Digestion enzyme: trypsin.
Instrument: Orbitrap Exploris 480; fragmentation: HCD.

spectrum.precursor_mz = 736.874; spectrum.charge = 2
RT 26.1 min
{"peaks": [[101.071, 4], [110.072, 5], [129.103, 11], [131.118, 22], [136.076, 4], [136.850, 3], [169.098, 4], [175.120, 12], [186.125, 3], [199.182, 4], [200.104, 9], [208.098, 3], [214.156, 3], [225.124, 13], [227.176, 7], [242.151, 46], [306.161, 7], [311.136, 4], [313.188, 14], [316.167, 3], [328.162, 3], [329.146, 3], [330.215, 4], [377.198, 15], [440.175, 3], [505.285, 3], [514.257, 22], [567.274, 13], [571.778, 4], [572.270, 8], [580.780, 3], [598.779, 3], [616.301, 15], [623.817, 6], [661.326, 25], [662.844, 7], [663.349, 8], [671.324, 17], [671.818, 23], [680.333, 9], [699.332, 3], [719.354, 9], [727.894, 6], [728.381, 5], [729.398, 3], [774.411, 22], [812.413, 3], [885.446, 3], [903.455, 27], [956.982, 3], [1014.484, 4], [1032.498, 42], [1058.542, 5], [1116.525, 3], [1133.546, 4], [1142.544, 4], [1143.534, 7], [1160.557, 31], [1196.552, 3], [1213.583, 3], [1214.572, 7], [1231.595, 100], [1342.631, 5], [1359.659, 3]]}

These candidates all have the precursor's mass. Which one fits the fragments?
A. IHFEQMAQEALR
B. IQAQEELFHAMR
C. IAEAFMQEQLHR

Answer B: IQAQEELFHAMR. The number of matched b and y ions is 3 for A, 18 for B and 3 for C.

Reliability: 99%
Assigned peaks:
175.120: y1
306.161: y2
377.198: y3
514.257: y4
661.326: y5
774.411: y6
903.455: y7
1032.498: y8
1160.557: y9
580.780: y9²⁺
1231.595: y10
616.301: y10²⁺
1359.659: y11
680.333: y11²⁺
242.151: b2
313.188: b3
699.332: b6
812.413: b7
885.446: y7-H2O
1014.484: y8-H2O
1142.544: y9-H2O
1143.534: y9-NH3
571.778: y9-H2O²⁺
572.270: y9-NH3²⁺
1213.583: y10-H2O
1214.572: y10-NH3
1342.631: y11-NH3
671.324: y11-H2O²⁺
671.818: y11-NH3²⁺
225.124: b2-NH3
214.156: a2
200.104: QA internal
311.136: AQE-H2O internal
328.162: QAQ internal
329.146: AQE internal
101.071: imm Q
110.072: imm H